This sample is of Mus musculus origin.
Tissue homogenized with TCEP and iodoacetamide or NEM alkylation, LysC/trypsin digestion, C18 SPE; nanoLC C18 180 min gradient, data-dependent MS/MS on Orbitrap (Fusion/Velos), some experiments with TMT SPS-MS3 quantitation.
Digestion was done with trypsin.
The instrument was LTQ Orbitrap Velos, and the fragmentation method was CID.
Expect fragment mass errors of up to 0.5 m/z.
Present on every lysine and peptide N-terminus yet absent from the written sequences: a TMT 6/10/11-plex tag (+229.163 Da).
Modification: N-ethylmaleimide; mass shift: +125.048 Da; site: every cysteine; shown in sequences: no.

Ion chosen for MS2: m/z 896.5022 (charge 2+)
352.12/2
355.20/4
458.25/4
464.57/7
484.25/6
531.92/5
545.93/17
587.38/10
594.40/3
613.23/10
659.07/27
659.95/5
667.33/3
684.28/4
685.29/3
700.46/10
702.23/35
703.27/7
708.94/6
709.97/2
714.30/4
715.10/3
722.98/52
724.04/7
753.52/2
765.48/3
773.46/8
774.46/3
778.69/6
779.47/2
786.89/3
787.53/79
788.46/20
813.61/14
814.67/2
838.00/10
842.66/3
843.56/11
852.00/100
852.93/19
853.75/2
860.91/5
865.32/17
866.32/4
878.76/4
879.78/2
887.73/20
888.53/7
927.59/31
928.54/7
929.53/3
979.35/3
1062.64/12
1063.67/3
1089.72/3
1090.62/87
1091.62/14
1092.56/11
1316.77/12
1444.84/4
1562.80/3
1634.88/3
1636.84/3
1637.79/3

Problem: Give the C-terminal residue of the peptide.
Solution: A, that is, alanine.

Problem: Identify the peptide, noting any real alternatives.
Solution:
1) KILNYPEQEEA | near certain, 99%

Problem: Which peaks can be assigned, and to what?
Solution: 702.23: y6; 865.32: y7; 979.35: y8; 587.38: b1; 700.46: b2; 813.61: b3; 927.59: b4; 1090.62: b5; 545.93: b5++; 1316.77: b7; 659.07: b7++; 1444.84: b8; 722.98: b8++; 787.53: b9++; 852.00: b10++; 684.28: y6-H2O; 1062.64: a5; 887.73: prec-H2O++; 703.27: y6 M+1; 814.67: b3 M+1; 866.32: y7 M+1; 928.54: b4 M+1; 1091.62: b5 M+1

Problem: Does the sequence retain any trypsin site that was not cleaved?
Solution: 1; cleavage was missed after K1.

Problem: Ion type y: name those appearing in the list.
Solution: y6, y7 and y8.

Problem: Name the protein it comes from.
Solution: E3 ubiquitin-protein ligase MARCHF5 (Marchf5, Q3KNM2), residues 268 to 278.

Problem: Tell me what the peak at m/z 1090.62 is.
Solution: m/z 1090.62 is identified as b5, representing the first 5 residues (KILNY), charge 1+.